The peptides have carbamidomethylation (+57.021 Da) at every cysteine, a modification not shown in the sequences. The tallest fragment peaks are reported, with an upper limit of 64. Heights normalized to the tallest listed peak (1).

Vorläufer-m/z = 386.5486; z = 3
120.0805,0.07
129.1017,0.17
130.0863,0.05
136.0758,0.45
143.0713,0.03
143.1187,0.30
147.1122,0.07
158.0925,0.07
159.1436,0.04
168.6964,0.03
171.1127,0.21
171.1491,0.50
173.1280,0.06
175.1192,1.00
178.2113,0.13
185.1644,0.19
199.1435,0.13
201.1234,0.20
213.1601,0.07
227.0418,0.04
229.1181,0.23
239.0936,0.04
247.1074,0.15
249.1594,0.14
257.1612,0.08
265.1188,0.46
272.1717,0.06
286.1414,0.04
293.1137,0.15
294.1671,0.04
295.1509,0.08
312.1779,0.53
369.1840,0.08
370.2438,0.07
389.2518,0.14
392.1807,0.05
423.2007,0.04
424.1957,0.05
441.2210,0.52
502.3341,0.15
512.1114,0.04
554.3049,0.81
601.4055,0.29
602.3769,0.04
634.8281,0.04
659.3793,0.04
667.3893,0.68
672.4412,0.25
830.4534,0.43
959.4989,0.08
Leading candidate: VVEYLLEHR
Confidence in the match: near certain
Formula: C53H84N14O15 | Theoretical neutral mass: 1156.6241 Da | Precursor error: -0.1 ppm | Explained intensity: 67% | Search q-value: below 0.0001 | Measured neutral mass: 1156.624 Da | Stretches of unproven order: none
Annotated peaks:
- 136.0758: imm. Y
- 158.0925: y1-NH3
- 171.1491: a2
- 175.1192: y1
- 199.1435: b2
- 201.1234: internal VE-CO
- 229.1181: internal VE
- 265.1188: internal EY-CO
- 293.1137: internal EY
- 294.1671: y2-H2O
- 295.1509: y2-NH3
- 312.1779: y2
- 392.1807: internal VEY
- 424.1957: y3-NH3
- 441.2210: y3
- 554.3049: y4
- 667.3893: y5
- 830.4534: y6
- 959.4989: y7

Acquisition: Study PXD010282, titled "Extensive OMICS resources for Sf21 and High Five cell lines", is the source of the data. Organisms in this study: Spodoptera frugiperda and Trichoplusia ni. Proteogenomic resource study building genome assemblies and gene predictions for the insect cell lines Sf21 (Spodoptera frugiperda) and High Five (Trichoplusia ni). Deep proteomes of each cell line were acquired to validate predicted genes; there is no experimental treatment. Sample conditions: strain: High Five; material: cells; extract: tryptic peptides, high pH reversed-phase prefractionated; method: MaxQuant Andromeda peak list, HCD FTMS. Proteins were proteolysed with trypsin. Fragment peaks have been charge-reduced to 1+ wherever their charge could be determined.